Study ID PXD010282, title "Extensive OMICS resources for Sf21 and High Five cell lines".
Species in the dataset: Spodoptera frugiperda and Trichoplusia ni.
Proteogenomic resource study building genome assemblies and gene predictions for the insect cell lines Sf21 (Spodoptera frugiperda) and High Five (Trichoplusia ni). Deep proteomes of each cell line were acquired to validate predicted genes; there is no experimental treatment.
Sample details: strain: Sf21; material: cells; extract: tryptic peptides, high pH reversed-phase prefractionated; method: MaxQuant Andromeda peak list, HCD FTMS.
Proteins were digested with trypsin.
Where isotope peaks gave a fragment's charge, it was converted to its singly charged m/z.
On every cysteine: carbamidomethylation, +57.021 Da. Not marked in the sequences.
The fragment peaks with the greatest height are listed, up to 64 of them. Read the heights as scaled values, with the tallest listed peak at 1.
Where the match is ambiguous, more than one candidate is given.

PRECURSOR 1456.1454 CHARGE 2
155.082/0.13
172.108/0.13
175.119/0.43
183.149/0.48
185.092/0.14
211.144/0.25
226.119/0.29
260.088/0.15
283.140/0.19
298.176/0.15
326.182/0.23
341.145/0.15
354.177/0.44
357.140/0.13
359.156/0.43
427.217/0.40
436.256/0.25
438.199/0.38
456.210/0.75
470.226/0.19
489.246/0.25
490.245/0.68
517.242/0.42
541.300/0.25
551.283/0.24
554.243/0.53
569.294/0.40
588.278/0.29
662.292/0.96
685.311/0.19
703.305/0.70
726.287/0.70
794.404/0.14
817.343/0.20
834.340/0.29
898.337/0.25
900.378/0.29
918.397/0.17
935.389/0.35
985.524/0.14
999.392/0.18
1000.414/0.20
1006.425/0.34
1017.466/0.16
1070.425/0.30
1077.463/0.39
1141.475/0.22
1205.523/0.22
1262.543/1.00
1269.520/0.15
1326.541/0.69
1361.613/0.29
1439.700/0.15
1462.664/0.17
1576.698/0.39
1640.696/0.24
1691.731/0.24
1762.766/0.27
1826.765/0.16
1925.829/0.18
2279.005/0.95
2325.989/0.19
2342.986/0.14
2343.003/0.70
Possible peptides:
#1 VGDSPIPGAGAYADNTVGGAAATGDGDTMM[Oxidation]R - about even, 60%
#2 VGDSPIPGAGAYADNTVGGAAATGDGDTM[Oxidation]MR - about even, 40%
The site of the modification is ambiguous.
What each peak is (best match):
155.082/0.13 (none)
172.108/0.13 (none)
175.119/0.43 (y1)
183.149/0.48 (none)
185.092/0.14 (none)
211.144/0.25 (none)
226.119/0.29 (internal PGA)
260.088/0.15 (internal GDS)
283.140/0.19 (internal PGAG)
298.176/0.15 (internal SPI)
326.182/0.23 (none)
341.145/0.15 (b4-H2O)
354.177/0.44 (internal PGAGA)
357.140/0.13 (internal GDSP)
359.156/0.43 (b4)
427.217/0.40 (none)
436.256/0.25 (internal PIPGA)
438.199/0.38 (b5-H2O)
456.210/0.75 (b5)
470.226/0.19 (none)
489.246/0.25 (none)
490.245/0.68 (y4-CH4SO)
517.242/0.42 (internal PGAGAY)
541.300/0.25 (a6)
551.283/0.24 (b6-H2O)
554.243/0.53 (y4)
569.294/0.40 (b6)
588.278/0.29 (none)
662.292/0.96 (y6-CH4SO)
685.311/0.19 (none)
703.305/0.70 (none)
726.287/0.70 (y6)
794.404/0.14 (b9)
817.343/0.20 (none)
834.340/0.29 (y8-CH4SO)
898.337/0.25 (y8)
900.378/0.29 (none)
918.397/0.17 (none)
935.389/0.35 (y9-CH4SO)
985.524/0.14 (none)
999.392/0.18 (y9)
1000.414/0.20 (none)
1006.425/0.34 (y10-CH4SO)
1017.466/0.16 (none)
1070.425/0.30 (y10)
1077.463/0.39 (y11-CH4SO)
1141.475/0.22 (none)
1205.523/0.22 (y13-CH4SO)
1262.543/1.00 (y14-CH4SO)
1269.520/0.15 (y13)
1326.541/0.69 (y14)
1361.613/0.29 (y15-CH4SO)
1439.700/0.15 (none)
1462.664/0.17 (y16-CH4SO)
1576.698/0.39 (y17-CH4SO)
1640.696/0.24 (y17)
1691.731/0.24 (y18-CH4SO)
1762.766/0.27 (y19-CH4SO)
1826.765/0.16 (y19)
1925.829/0.18 (y20-CH4SO)
2279.005/0.95 (y25-CH4SO)
2325.989/0.19 (y25-NH3)
2342.986/0.14 (none)
2343.003/0.70 (y25)